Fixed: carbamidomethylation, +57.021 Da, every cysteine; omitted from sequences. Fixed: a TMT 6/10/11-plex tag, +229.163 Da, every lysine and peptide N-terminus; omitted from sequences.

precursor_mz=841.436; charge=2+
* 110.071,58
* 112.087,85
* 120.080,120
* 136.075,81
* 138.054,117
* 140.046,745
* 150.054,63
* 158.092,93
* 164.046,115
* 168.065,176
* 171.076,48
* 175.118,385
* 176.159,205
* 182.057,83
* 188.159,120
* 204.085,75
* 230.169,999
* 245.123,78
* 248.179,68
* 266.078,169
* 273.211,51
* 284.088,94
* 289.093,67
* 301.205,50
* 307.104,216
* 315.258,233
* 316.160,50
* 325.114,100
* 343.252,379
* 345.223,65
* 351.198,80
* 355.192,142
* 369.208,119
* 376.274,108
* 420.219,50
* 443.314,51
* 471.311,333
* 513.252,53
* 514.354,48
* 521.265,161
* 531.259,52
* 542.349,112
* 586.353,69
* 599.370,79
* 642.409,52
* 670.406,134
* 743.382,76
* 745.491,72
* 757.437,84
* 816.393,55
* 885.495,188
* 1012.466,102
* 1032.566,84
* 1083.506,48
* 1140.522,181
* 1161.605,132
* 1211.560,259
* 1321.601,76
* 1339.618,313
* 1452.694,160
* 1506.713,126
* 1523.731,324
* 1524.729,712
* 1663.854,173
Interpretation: LQAGASQFETSASR
Probability: 0.99
Modifications: only the fixed ones
Explained intensity: 49%
Termini: one end was not made by the enzyme
Marked peaks: 112.087 is immonium R-NH3, 120.080 is immonium F, 158.092 is y1-NH3, 175.118 is y1, 230.169 is cleaved tag, 245.123 is y2-NH3, 315.258 is a1, 316.160 is y3-NH3, 343.252 is b1, 420.219 is y4, 443.314 is a2, 471.311 is b2, 514.354 is a3, 521.265 is y5, 542.349 is b3, 599.370 is b4, 642.409 is a5, 670.406 is b5, 757.437 is b6, 885.495 is b7, 1012.466 is y9, 1032.566 is b8, 1083.506 is y10, 1140.522 is y11, 1161.605 is b9, 1211.560 is y12, 1321.601 is y13-H2O, 1339.618 is y13

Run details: Species of origin: Nematostella vectensis. Experimental condition: material: decellularized mesoglea (extracellular matrix). Peptides were generated by digestion with trypsin. Spectrometer: Q Exactive.